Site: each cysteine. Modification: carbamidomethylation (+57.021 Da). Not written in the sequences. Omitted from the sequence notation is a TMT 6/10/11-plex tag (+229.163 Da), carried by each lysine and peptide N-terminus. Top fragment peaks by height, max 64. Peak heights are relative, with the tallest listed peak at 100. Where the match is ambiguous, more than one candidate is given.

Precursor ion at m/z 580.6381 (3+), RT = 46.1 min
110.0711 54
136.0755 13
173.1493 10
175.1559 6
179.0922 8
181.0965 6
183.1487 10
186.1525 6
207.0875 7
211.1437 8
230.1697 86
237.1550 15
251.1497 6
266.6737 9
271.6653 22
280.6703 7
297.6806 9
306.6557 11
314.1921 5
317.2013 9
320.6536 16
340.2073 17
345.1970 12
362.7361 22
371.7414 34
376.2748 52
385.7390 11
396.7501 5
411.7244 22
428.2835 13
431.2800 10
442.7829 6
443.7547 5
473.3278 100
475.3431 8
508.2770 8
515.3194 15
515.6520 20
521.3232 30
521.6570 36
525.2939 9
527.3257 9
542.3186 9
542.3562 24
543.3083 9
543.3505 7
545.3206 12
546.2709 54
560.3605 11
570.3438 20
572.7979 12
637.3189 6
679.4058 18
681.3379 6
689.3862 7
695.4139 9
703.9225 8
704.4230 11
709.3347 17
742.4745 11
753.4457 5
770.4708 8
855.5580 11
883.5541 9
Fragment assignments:
376.27,y(1)
473.33,y(2)
317.20,b(1)
237.16,b(2)^2
320.65,b(3)^2
679.41,y(4)-98
340.21,y(4)-98^2
396.75,y(5)-98^2
542.32,b(3)-98
271.67,b(3)-98^2
110.07,H immonium
230.17,whole tag
Peptide: SRS[+79.9663]PIIHS[+79.9663]PK
Certainty: secure
Modifications: phosphorylation on S3 and phosphorylation on S8
Elemental formula: C65[13C]8H126N18[15N]2O24P2
Error: -0.8 ppm
Share of listed intensity explained: 38%
Backbone bonds with an ion: 5 of 9
From protein: Pre-mRNA cleavage complex 2 protein Pcf11 (PCF11, O94913)
Location: 487-496

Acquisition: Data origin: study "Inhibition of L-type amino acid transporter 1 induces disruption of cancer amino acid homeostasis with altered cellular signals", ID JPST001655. Sample origin: Homo sapiens. The sample: material: biliary tract cancer cells; strain: KKU-100; time: 15 min; extract: Fe(III)-IMAC phosphopeptide enrichment. Proteolytic enzyme: trypsin. MS instrument: Q Exactive.